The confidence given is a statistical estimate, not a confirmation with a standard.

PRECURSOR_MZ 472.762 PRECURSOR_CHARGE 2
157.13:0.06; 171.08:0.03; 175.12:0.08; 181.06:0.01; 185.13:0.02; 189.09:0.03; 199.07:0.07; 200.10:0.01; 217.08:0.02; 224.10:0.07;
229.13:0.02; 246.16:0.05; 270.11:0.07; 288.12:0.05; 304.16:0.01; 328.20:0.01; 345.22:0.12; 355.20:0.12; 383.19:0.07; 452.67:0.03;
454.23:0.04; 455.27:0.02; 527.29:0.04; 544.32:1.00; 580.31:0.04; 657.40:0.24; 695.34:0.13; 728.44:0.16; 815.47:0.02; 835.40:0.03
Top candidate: ESAIAQVAR (99%)
PTMs: none
Formula: C39H69N13O14
Monoisotopic mass: 943.5087 Da
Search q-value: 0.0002
Neutral mass: 943.509 Da
Marked peaks: 175.12 [y1+] | 246.16 [y2+] | 345.22 [y3+] | 544.32 [y5+] | 657.40 [y6+] | 728.44 [y7+] | 815.47 [y8+] | 217.08 [b2+] | 288.12 [b3+] | 229.13 [y2-NH3+] | 328.20 [y3-NH3+] | 455.27 [y4-H2O+] | 527.29 [y5-NH3+] | 199.07 [b2-H2O+] | 270.11 [b3-H2O+] | 383.19 [b4-H2O+] | 454.23 [b5-H2O+] | 189.09 [a2+] | 157.13 [internal AI-CO] | 185.13 [internal AI] | 200.10 [internal AQ]

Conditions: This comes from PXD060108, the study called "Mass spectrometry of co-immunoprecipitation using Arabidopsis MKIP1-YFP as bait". The sample is from Arabidopsis thaliana. The sample: strain: Col-0; extract: anti-YFP co-immunoprecipitate. Proteins were subjected to digestion with trypsin. Acquisition was done on Q Exactive. The peak lists were processed by MaxQuant, which moves fragments of known charge to their 1+ m/z.